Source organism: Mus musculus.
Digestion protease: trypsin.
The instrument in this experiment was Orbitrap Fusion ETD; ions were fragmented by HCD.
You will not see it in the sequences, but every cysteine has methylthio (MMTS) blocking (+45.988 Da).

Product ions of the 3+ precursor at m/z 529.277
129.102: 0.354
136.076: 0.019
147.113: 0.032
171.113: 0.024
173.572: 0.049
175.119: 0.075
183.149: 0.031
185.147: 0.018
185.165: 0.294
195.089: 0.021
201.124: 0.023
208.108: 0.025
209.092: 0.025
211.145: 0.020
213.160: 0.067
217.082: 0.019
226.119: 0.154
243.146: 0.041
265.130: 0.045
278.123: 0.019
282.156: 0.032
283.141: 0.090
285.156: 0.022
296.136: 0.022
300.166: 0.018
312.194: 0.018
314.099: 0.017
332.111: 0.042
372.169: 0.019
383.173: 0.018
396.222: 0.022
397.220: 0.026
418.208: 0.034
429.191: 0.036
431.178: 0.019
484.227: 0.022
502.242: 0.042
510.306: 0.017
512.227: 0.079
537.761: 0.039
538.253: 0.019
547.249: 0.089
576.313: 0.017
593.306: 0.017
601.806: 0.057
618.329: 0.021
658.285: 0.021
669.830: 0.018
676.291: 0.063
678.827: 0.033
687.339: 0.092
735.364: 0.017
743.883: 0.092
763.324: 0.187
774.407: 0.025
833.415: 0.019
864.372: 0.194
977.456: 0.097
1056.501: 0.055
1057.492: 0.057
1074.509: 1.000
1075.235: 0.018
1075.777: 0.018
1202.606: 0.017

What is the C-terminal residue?
Arginine, i.e. R.

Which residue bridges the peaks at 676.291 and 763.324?
The gap equals 87.033 and corresponds to serine (S), which has a residue mass of 87.032.

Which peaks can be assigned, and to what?
y1 +R at 175.119, y3 +NE at 418.208, y4 +E at 547.249, y5 +E at 676.291, y6 +S at 763.324, y7 +T at 864.372, y8 +L at 977.456, y9 +P at 1074.509, y9++ at 537.761, y10 +K at 1202.606, y10++ at 601.806, y12++ +GN at 687.339, y13++ +L at 743.883, b2 +VL at 213.160, y5-H2O at 658.285, y9-H2O at 1056.501, y9-NH3 at 1057.492, y12-NH3++ at 678.827, y13-NH3++ at 735.364, a2 at 185.165, int LG at 171.113, int PL-CO at 183.149, int PL at 211.145, int SE at 217.082, int NK at 243.146, int LGN at 285.156, int GNK at 300.166, int PLT at 312.194, int GNKP at 397.220

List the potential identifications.
VLGNKPLTSEENER, probability 0.99

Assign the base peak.
m/z 1074.509 is identified as y9, representing the last 9 residues (PLTSEENER), charge 1+.